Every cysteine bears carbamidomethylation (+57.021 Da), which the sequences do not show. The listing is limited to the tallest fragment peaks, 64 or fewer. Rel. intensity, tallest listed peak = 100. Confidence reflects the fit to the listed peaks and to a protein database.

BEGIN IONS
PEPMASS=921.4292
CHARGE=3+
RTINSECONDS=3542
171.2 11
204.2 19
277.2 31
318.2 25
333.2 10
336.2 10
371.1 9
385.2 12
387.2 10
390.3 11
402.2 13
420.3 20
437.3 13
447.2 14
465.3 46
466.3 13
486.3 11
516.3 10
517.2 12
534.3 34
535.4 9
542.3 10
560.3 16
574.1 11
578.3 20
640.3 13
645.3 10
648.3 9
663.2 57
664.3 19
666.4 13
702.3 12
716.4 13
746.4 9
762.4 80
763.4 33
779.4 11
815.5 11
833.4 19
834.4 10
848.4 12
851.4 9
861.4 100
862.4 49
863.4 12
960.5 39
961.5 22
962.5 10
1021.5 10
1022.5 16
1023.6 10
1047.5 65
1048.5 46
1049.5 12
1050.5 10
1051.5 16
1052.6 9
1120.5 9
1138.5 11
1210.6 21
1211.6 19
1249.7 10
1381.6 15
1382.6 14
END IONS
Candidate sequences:
* STFEISSVQASDEGNYSVVVENSEGK: almost certain, 99%
Modified residues: none | Matched intensity: 72% | Bond coverage: 14 of 25 | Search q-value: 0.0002 | Source protein: Titin (TTN, Q8WZ42) | Order taken from the database: S1-F3, S6-V8, Q9-N15, G25-K26
Fragment assignments:
b2-18: 171.2
y2: 204.2
b3-18: 318.2
y3: 333.2
b3: 336.2
y4-18: 402.2
y4: 420.3
a4: 437.3
b4-18: 447.2
b4: 465.3
b4 13C: 466.3
y5-18: 516.3
y5-17: 517.2
y5: 534.3
y5 13C: 535.4
b5-18: 560.3
b5: 578.3
y6-18: 645.3
y6: 663.2
y6 13C: 664.3
y7: 762.4
y7 13C: 763.4
b8-18: 833.4
b8-18 13C: 834.4
b8: 851.4
y8: 861.4
y8 13C: 862.4
y9: 960.5
a10: 1022.5
y10: 1047.5
y10 13C: 1048.5
b11-17: 1120.5
y11: 1210.6
y11 13C: 1211.6
y13 or b13: 1381.6

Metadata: Organism: Homo sapiens. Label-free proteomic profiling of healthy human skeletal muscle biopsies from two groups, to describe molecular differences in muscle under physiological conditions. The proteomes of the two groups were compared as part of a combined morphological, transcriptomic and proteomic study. Sample details: material: skeletal muscle biopsy; clinical group: healthy (no neuromuscular disorder); extract: whole tissue protein lysate, tryptic digest. The digest was prepared with trypsin. MS instrument: Orbitrap Fusion Lumos | fragmentation: HCD. Fragment masses are of low resolution, good to about 0.5 m/z.